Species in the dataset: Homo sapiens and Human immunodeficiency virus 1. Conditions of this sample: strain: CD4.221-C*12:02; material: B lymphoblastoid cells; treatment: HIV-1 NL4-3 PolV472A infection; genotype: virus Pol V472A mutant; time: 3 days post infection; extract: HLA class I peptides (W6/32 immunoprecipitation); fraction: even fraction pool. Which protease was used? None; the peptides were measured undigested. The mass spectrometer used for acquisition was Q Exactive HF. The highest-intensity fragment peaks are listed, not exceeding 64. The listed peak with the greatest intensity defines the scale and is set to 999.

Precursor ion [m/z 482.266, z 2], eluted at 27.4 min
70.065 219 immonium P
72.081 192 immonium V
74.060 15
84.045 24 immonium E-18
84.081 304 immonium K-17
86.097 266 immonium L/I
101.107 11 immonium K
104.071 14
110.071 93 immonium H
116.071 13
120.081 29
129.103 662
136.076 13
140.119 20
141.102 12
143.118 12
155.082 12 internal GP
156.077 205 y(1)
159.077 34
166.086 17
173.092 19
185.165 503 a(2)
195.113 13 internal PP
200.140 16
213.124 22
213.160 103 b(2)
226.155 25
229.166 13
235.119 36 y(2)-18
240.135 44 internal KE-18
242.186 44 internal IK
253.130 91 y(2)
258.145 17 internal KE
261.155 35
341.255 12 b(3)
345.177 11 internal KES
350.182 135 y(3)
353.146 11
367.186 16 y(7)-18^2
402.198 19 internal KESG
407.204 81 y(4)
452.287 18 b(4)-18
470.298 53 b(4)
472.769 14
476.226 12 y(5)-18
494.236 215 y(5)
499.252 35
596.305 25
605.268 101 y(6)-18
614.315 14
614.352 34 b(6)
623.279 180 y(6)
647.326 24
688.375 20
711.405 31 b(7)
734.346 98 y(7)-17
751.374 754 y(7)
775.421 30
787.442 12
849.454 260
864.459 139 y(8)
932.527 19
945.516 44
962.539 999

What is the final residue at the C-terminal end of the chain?
Histidine, H.

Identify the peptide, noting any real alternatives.
  VIKESGPPH | firm